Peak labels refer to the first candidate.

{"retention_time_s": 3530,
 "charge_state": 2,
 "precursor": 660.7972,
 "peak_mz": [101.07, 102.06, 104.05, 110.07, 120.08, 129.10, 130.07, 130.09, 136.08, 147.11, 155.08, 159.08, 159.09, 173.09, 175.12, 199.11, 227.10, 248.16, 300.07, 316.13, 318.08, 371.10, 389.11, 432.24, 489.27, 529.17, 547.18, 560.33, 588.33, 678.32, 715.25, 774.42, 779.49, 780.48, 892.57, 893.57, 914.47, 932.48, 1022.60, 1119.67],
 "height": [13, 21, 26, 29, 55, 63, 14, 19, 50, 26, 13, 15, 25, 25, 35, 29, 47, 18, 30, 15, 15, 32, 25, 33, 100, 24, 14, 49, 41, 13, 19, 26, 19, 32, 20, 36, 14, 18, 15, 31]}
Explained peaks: 147.11: y1 +K | 248.16: y2 +T | 432.24: y4 +PS | 489.27: y5 +G | 588.33: y6 +V | 774.42: y7 +W | 932.48: y9 +GT | 318.08: b3 +C(+39.99)SS | 389.11: b4 +A | 547.18: b6 +GT | 129.10: y1-18 | 130.09: y1-17 | 914.47: y9-18 | 300.07: b3-18 | 371.10: b4-18 | 529.17: b6-18 | 715.25: b7-18 | 155.08: internal GP | 159.08: internal SA | 159.09: W immonium
Best match: C(+39.99)SSAGTWVGPSTK
ID confidence: favoured
Runners-up: -
Measured neutral mass: 1319.580 Da

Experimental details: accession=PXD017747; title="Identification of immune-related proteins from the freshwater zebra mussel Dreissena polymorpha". organism=Dreissena polymorpha. The proteins had been digested by trypsin. Acquisition was done on Q Exactive HF.